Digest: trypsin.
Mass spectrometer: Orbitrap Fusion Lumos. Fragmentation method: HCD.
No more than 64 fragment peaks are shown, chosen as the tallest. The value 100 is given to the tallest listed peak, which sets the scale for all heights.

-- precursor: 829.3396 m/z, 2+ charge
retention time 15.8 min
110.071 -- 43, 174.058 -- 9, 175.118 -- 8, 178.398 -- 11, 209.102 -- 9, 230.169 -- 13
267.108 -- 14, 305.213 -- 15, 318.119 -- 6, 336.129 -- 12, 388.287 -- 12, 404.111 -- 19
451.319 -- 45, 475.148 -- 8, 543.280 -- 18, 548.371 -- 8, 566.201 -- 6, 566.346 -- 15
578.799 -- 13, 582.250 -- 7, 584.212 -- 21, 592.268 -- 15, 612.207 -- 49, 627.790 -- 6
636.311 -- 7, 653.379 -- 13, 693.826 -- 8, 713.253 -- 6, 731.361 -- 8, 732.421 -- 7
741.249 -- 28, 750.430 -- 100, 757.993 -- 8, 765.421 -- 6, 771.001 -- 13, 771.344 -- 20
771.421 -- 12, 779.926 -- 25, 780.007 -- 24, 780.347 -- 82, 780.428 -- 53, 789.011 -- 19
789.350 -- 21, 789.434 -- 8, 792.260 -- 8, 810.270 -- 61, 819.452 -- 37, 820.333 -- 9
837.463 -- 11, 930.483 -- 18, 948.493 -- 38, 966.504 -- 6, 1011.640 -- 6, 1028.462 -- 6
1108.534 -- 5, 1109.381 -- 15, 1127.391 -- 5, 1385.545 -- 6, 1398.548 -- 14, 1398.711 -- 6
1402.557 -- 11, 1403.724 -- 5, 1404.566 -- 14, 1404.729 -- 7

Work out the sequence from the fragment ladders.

The precursor m/z of 829.3396 at charge 2+ translates to a neutral mass of 1656.665 Da.

y fragments, read from the C-terminus, starting with one water and one proton (19.018):
y1 451.319: +432.301 = K(+304.21)
y2 566.346: +115.027 = D
y3 653.379: +87.033 = S
y4 750.430: +97.051 = P
Going from the last y ion to the whole peptide (MH+): 907.24 = a stretch that the mass alone does not identify

b ladder as read from the N-terminus, with a proton (1.007) as the base:
b1 174.058: +173.051 = M with the terminal +42.01
b3 404.111: +230.053 = a mass that would fit D + D
b4 475.148: +71.037 = A
b5 612.207: +137.059 = H
b6 741.249: +129.042 = E

Between the cleavages of b 741.249 and y 750.430, by the precursor mass: 167.00 = S(+79.97)

Combined: (+42.01)-M<gap 230.053>AHES(+79.97)PSDK(+304.21). These steps give only the mass of each gap.

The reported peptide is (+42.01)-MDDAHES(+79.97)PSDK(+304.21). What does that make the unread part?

230.053: DD, 230.054 by calculation
Its calculated mass is 1656.666 Da, and the precursor gives 1656.665.

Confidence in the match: 0.99
Peaks accounted for: 110.07 (immonium H), 174.06 (b1+), 209.10 (int AH), 267.11 (int HE), 305.21 (cleaved tag), 404.11 (b3+), 451.32 (y1+), 475.15 (b4+), 543.28 (y7-H3PO4++), 566.35 (y2+), 578.80 (y8-H3PO4++), 584.21 (a5+), 592.27 (y7++), 612.21 (b5+), 627.79 (y8++), 636.31 (y9-H3PO4++), 653.38 (y3+), 693.83 (y10-H3PO4++), 713.25 (a6+), 732.42 (y4-H2O+), 741.25 (b6+), 750.43 (y4+), 780.35 (p-H3PO4++), 810.27 (b7-H3PO4+), 819.45 (y5-H3PO4+), 820.33 (p-H2O++), 948.49 (y6-H3PO4+), 1028.46 (y6-H2O+), 1109.38 (b10-H3PO4+)